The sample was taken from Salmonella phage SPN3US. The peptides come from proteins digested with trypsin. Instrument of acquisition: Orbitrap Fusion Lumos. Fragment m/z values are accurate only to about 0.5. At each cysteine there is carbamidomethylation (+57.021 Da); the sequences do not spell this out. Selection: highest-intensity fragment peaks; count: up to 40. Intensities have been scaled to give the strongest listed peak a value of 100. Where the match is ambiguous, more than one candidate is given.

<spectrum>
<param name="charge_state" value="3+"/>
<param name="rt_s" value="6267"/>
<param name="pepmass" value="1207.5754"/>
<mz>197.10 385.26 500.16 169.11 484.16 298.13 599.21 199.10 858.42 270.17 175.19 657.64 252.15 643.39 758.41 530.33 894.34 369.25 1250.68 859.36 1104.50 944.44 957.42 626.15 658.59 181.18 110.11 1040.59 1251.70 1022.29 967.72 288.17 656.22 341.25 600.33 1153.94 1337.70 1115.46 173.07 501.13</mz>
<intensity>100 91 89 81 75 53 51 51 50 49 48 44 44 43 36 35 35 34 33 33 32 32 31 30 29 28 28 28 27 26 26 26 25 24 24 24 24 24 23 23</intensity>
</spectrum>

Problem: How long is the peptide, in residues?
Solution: 31 residues long.

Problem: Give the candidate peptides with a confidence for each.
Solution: VPTADDGSYCVLNWGNHFWSPIM[+15.9949]VTNINIQR
Posterior probability: 0.99

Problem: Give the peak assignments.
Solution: 175.19: y1 +R, 530.33: y4 +NIQ, 643.39: y5 +I, 858.42: y7 +TN, 957.42: y8 +V, 1104.50: y9 +M[+15.9949], 1022.29: y17++, 1115.46: y18++ +W, 197.10: b2 +VP, 298.13: b3 +T, 369.25: b4 +A, 484.16: b5 +D, 599.21: b6 +D, 656.22: b7 +G, 1153.94: b20++, 1040.59: y26-H2O+++, 169.11: a2, 270.17: a3, 341.25: a4, 110.11: imm. H, 600.33: b6 iso1, 859.36: y7 iso1

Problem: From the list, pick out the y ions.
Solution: y1, y4, y5, y7, y8, y9, y17 and y18.